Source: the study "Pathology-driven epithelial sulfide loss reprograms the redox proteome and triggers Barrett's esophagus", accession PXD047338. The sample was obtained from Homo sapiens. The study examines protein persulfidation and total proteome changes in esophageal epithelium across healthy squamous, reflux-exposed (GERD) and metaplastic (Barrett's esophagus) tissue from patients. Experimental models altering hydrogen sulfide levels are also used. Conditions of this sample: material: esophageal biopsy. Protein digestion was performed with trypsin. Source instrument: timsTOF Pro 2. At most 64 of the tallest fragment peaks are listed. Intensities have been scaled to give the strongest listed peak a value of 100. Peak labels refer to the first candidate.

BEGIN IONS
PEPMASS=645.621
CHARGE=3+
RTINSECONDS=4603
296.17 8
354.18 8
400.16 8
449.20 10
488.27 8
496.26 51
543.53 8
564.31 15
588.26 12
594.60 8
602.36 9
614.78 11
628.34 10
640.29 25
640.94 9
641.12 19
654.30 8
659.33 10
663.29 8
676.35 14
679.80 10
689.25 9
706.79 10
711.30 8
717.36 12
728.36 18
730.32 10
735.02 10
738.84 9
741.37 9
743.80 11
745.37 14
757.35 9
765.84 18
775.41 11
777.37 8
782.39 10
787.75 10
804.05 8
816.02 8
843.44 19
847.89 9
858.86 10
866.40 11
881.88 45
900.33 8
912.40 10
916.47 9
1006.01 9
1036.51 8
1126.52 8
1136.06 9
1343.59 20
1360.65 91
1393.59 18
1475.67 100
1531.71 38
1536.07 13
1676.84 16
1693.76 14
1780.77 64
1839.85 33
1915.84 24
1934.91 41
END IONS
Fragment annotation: 496.26 y4, 659.33 y5, 1360.65 y10, 1475.67 y11, 1693.76 y12, 1780.77 y13, 881.88 y13-H2O 2+, 711.30 b11-H2O 2+
Proposed peptide: GPSW(diox)DPFRDWYPHSR
Confidence: toss-up
Observed mass: 1933.841 Da